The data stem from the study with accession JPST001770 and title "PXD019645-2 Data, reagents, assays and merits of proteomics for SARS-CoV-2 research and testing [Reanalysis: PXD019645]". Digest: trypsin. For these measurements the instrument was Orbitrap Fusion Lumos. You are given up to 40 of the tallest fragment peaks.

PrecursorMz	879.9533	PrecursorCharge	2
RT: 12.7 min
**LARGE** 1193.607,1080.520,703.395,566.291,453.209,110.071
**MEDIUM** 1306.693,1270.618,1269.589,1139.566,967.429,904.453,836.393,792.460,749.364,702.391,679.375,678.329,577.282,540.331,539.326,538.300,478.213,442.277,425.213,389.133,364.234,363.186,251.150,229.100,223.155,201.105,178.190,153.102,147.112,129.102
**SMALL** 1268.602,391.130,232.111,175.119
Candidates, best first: {"SDLHLILMSATVDSEK": 0.99}
PTMs: none
Formula: C75H127N19O27S
Calculated mass: 1757.8870 Da
Error: +2.9 ppm
Intensity explained: 69%
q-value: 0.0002
Order taken from the database: S1-H4, S14-E15
What each peak is: 110.071 [immonium H], 129.102 [y1-H2O], 147.112 [y1], 223.155 [int LH-CO], 251.150 [int LH], 363.186 [y3], 364.234 [int LHL], 425.213 [a4], 453.209 [b4], 478.213 [y4], 538.300 [a5], 566.291 [b5], 577.282 [y5], 678.329 [y6], 679.375 [b6], 749.364 [y7], 792.460 [b7], 836.393 [y8], 967.429 [y9], 1080.520 [y10], 1193.607 [y11], 1306.693 [y12]